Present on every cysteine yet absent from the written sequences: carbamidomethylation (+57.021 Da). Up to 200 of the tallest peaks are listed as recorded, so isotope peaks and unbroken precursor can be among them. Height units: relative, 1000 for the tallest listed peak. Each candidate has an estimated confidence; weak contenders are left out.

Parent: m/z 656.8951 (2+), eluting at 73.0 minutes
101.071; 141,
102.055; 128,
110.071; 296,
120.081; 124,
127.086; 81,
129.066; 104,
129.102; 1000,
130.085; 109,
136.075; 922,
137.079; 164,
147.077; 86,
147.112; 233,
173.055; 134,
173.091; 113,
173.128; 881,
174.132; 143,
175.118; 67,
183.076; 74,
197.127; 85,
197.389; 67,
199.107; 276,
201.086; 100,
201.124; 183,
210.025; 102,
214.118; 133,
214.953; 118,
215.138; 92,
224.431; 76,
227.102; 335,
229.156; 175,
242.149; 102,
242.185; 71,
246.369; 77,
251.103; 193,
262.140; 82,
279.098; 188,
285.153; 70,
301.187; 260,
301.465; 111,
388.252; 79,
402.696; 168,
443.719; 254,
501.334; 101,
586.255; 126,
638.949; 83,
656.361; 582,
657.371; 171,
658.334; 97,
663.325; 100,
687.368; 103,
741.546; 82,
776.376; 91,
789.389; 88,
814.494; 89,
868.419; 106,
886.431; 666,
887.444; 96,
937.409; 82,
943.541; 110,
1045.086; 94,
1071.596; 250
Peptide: LKQEAELLQLK - probable
Modified residues: none
Theoretical neutral mass: 1311.7762 Da
Mass error: -0.4 ppm
Cleavages seen: 6 of 10
Precursor neutral mass: 1311.776 Da
Interpreted peaks: 101.071 (imm. Q) | 102.055 (imm. E) | 129.102 (y1-18) | 130.085 (y1-17) | 147.112 (y1) | 242.185 (b2) | 388.252 (y3) | 501.334 (y4) | 814.494 (y7) | 943.541 (y8) | 1071.596 (y9)

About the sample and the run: The sample originates from Sus scrofa domesticus. Digestion protease: trypsin. Instrument used: Q Exactive HF. Fragmentation used: HCD.